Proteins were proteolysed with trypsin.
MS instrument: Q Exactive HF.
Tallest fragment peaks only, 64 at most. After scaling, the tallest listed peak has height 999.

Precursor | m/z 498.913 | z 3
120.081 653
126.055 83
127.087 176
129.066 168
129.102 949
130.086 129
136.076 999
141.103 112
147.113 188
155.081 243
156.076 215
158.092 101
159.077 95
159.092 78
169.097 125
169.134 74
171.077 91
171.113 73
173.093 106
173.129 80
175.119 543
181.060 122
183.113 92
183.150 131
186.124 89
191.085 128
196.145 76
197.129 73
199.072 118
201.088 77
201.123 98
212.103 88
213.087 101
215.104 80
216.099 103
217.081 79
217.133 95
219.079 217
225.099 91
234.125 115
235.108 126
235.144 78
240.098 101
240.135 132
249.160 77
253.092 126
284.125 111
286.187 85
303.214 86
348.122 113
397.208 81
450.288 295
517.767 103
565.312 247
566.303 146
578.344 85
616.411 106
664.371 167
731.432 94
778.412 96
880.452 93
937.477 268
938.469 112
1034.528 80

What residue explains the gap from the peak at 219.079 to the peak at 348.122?
Spacing 129.043 -> glutamate (E), residue mass 129.043.

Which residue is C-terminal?
R (arginine).

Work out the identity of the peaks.
175.119 → y1
303.214 → y2
450.288 → y3
565.312 → y4
664.371 → y5
397.208 → y6 2+
880.452 → y7
937.477 → y8
1034.528 → y9
517.767 → y9 2+
219.079 → b2
348.122 → b3
158.092 → y1-NH3
286.187 → y2-NH3
217.133 → y3-NH3 2+
155.081 → b2-CH4SO
284.125 → b3-CH4SO
191.085 → a2
120.081 → imm(F)

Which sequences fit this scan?
#1 M[+15.9949]AELPGSEVDFKR - very high

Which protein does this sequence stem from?
Uncharacterized protein (IFM46972_08598, A0A8H3S3B9, Aspergillus udagawae), residues 228 to 240 (shared; other genes: 1).

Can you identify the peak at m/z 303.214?
The ion y2 gives the peak at m/z 303.214; it corresponds to the last 2 residues (KR), charge 1+.

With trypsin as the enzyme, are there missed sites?
Number missed: 1, directly after K12.

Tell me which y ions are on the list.
y1, y2, y3, y4, y5, y6, y7, y8 and y9.